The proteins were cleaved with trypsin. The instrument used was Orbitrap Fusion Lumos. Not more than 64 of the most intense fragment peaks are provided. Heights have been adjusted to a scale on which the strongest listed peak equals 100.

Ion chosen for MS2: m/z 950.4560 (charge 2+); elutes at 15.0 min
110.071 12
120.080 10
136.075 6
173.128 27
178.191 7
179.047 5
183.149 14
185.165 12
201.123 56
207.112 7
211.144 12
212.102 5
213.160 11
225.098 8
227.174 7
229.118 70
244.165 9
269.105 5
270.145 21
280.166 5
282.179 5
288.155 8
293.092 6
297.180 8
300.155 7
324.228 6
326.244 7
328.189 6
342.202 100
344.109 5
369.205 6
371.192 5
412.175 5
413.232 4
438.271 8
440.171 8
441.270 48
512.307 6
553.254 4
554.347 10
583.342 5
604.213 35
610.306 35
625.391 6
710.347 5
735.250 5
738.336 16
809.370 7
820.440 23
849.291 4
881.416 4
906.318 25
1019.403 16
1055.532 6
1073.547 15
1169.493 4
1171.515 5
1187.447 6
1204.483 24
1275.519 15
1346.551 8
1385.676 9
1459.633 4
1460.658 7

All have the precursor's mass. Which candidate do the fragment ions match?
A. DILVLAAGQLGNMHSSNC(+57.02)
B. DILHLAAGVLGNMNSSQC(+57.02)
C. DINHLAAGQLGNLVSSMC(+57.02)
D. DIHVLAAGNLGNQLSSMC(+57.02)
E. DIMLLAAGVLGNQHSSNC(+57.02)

Answer: A

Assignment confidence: confident
Annotated peaks: 110.07 is immonium H, 179.05 is y1+, 185.17 is internal LV-CO, 201.12 is a2+, 213.16 is internal LV, 225.10 is internal HS, 227.17 is internal IL, 229.12 is b2+, 269.11 is internal MH, 293.09 is y2+, 326.24 is internal ILV, 342.20 is b3+, 440.17 is internal GNMH, 441.27 is b4+, 554.35 is b5+, 604.21 is y5+, 625.39 is b6+, 735.25 is y6+, 849.29 is y7+, 906.32 is y8+, 1019.40 is y9+, 1187.45 is y11-NH3+, 1204.48 is y11+, 1275.52 is y12+, 1346.55 is y13+, 1459.63 is y14+